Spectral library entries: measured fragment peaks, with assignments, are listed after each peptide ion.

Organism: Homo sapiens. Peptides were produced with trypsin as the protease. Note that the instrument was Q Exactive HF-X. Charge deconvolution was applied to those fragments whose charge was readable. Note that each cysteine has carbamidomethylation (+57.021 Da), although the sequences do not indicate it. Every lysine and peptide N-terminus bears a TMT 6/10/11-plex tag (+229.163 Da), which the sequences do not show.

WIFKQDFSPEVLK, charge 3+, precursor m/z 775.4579
110.071 ... 7
120.081 ... 17 (immonium F)
136.076 ... 12
169.097 ... 6
173.150 ... 7
176.160 ... 8
186.153 ... 5
188.160 ... 5
211.108 ... 6
213.385 ... 7
227.103 ... 6
229.118 ... 7
230.170 ... 100 (intact tag)
326.170 ... 5 (internal-PEV)
331.218 ... 6
358.229 ... 7
376.276 ... 47 (y1)
388.254 ... 7 (a1)
416.249 ... 20 (b1)
460.260 ... 25
471.311 ... 10
489.360 ... 18 (y2)
523.344 ... 6
529.334 ... 10 (b2)
545.349 ... 6
573.344 ... 31
584.397 ... 8
588.428 ... 12 (y3)
655.435 ... 7
676.403 ... 5 (b3)
686.429 ... 29
767.466 ... 13
814.523 ... 28 (y5)
863.518 ... 9
864.518 ... 55
885.525 ... 5
901.556 ... 8 (y6)
977.605 ... 6
1033.660 ... 6 (b4)
1048.623 ... 17 (y7)
1118.618 ... 5
1121.624 ... 8
1161.720 ... 6 (b5)
1276.745 ... 72 (b6)
1325.801 ... 6
1394.817 ... 9
1423.817 ... 13 (b7)
1482.851 ... 10 (a8)
1510.846 ... 19 (b8)
1549.938 ... 60
1607.898 ... 7 (b9)
1635.893 ... 12
1648.966 ... 4 (y10)
1736.943 ... 20 (b10)
1754.967 ... 8
1782.961 ... 8
1796.035 ... 8 (y11)
1837.014 ... 6
1909.126 ... 11 (y12)
1951.045 ... 5
2167.243 ... 31
2170.252 ... 28
2308.362 ... 22
2325.373 ... 74
Confidence: 0.99